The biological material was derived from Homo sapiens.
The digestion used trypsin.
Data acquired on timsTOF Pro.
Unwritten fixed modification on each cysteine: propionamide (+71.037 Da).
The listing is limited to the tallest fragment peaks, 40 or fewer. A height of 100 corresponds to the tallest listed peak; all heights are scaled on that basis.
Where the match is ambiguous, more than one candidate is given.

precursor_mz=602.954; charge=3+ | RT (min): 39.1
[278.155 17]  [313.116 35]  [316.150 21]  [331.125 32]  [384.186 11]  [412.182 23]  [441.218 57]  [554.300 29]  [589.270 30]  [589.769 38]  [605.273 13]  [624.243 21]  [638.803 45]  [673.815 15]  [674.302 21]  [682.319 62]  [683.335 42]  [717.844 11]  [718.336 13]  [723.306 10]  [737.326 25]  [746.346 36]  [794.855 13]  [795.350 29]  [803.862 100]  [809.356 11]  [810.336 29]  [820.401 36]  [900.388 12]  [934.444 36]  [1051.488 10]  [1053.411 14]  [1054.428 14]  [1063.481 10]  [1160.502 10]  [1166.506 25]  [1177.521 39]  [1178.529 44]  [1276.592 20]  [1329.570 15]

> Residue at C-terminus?
Lysine [K].

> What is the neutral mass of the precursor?
1805.840 Da, found by subtracting 1.00728 from the m/z and multiplying the difference by 3.

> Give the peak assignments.
* 803.862 = y14++
* 682.319 = y11++
* 441.218 = y3
* 638.803 = y10++
* 1178.529 = y9 M+1
* 683.335 = y5
* 1177.521 = y9
* 589.769 = y9++ M+1
* 746.346 = y13++
* 820.401 = y6
* 934.444 = y7
* 331.125 = int DGAS
* 589.270 = y9++
* 795.350 = y14-NH3++
* 554.300 = y4
* 316.150 = b3
* 1276.592 = y10
* 278.155 = y2
* 673.815 = y11-NH3++
* 794.855 = y14-H2O++
* 717.844 = y12++
* 1063.481 = y8
* 1160.502 = y9-NH3

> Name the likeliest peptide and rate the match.
SLDGASVNENHEIYMK
Estimated probability: 99%

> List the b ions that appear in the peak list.
b3.

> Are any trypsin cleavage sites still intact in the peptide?
Zero missed sites.

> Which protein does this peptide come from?
Isoform 2 of Band 4.1-like protein 3 (EPB41L3, Q9Y2J2-2), residues 443 to 458 (shared; other genes: 1).

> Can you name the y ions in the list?
y2, y3, y4, y5, y6, y7, y8, y9, y10, y11, y12, y13 and y14.